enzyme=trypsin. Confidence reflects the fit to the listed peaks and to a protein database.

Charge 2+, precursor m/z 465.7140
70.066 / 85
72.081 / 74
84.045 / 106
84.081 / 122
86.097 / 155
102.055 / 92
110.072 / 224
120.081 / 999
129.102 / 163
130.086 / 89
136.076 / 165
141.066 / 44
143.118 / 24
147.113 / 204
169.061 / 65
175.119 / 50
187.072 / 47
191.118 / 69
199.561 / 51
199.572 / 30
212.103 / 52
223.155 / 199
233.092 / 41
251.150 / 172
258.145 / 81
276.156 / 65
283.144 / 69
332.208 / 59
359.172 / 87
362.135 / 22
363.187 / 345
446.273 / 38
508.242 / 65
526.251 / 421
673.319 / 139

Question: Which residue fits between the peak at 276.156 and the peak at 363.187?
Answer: The residue mass of serine (S) is 87.032, which matches the gap of 87.031.

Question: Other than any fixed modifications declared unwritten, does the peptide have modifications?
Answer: No, nothing to report.

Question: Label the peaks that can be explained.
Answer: {"immonium E-H2O": 84.045, "immonium K-NH3": 84.081, "a1": 102.055, "immonium F": 120.081, "y1-H2O": 129.102, "y1-NH3": 130.086, "immonium Y": 136.076, "y1": 147.113, "b2-H2O": 169.061, "b2": 187.072, "y2-H2O": 258.145, "y2": 276.156, "y3": 363.187, "y4-H2O": 508.242, "y4": 526.251, "y5": 673.319}

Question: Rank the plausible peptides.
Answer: EGAFYSEK
P(correct): 0.99

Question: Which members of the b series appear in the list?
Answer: b2.